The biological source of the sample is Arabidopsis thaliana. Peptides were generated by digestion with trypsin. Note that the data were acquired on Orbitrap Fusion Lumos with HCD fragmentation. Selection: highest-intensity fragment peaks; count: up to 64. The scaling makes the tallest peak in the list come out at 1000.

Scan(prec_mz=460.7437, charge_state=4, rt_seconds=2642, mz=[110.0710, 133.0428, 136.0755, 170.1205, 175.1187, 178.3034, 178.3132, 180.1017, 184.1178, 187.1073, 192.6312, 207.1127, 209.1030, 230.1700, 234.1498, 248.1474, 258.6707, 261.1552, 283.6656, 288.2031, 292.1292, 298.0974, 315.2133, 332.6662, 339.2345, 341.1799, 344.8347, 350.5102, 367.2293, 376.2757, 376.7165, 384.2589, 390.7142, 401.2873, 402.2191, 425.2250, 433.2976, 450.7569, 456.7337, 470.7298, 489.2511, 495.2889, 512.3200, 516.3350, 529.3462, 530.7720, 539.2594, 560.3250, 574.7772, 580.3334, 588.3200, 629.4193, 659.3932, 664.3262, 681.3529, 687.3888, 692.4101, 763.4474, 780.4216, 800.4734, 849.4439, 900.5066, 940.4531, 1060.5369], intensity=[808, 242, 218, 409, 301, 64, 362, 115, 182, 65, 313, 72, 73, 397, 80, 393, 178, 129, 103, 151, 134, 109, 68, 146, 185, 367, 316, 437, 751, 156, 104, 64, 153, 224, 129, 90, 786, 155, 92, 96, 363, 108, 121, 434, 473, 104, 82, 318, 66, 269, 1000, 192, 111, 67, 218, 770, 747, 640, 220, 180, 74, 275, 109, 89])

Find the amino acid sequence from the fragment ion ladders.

For precursor m/z 460.7437 and charge 4+: neutral mass 1838.946 Da.

y series read C-terminus first; origin at water plus a proton (19.018):
y1 175.1187: +156.1009 = R
y2 288.2031: +113.0844 = L/I
y3 401.2873: +113.0842 = L/I
y4 529.3462: +128.0589 = Q
y5 692.4101: +163.0639 = Y
y6 763.4474: +71.0373 = A
y7 900.5066: +137.0592 = H
y8 1060.5369: +160.0303 = C(+57.02)
Delta (MH+ - last y): 779.42 = an unassigned stretch

b series, read from the N-terminus, starting from a proton (1.007):
b1 367.2293: +366.2220 = H with the terminal +229.16
b2 495.2889: +128.0596 = Q
b 681.3529: +186.0640 = a gap that fits W, or A + D, or E + G (order open)
b 780.4216: +99.0687 = V
b 940.4531: +160.0315 = C(+57.02)

Together the steps give (tmt)-HQ[gap 186.0640]VC(cam)HAYQLLR, with each open stretch written as its mass. Read L as L or I.

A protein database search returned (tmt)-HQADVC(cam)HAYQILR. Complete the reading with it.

Gap 186.0640 -> AD (186.064)
Total: 1838.941 Da calculated, 1838.946 Da from the precursor.

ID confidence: almost certain
Ions assigned: imm H 110.07; imm C(cam) 133.04; imm Y 136.08; y1 175.12; b1^2 184.12; y3-NH3^2 192.63; int. HA 209.10; cleaved tag 230.17; b2^2 248.15; b3^2 283.67; y2 288.20; int. YQ 292.13; int. C(cam)H 298.10; b4-NH3^2 332.67; a1 339.23; b4^2 341.18; b1 367.23; y3-NH3 384.26; b5^2 390.71; y3 401.29; y7^2 450.76; b6^2 470.73; b2 495.29; y4-NH3 512.32; y4 529.35; y8^2 530.77; b7^2 539.26; b8^2 574.78; b4-NH3 664.33; b4 681.35; y5 692.41; y6 763.45; b5 780.42; y7 900.51; b6 940.45; y8 1060.54